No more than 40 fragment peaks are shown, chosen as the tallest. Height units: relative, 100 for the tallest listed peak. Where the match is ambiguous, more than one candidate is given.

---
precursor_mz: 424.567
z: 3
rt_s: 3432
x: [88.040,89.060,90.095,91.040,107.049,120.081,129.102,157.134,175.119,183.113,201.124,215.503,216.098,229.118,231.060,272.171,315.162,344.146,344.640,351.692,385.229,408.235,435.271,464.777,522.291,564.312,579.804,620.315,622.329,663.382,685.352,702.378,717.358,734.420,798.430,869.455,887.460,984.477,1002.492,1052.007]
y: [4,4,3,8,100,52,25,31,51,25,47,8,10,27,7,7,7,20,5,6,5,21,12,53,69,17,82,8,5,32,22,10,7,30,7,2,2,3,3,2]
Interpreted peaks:
mz,ion
88.040,immonium D
175.119,y1
201.124,a2
229.118,b2
231.060,DD internal
344.146,b3
351.692,y5 2+
385.229,y3-NH3
408.235,y6 2+
464.777,y7 2+
522.291,y8 2+
579.804,y9 2+
685.352,y5-NH3
702.378,y5
798.430,y6-NH3
Possible peptides:
#1 LDDLINWARR (0.99)
Modified residues: none
Molecular formula: C56H90N18O16
Theoretical neutral mass: 1270.6782 Da
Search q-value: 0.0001
Residues the ladder does not order: N6-R9

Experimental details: Organism: Mus musculus. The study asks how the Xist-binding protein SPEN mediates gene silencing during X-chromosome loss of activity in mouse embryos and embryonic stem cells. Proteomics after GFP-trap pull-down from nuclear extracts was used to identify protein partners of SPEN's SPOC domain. The sample: material: nuclear extract; extract: GFP-trap immunoprecipitate. Digest: trypsin. These are HCD spectra acquired on Q Exactive HF-X.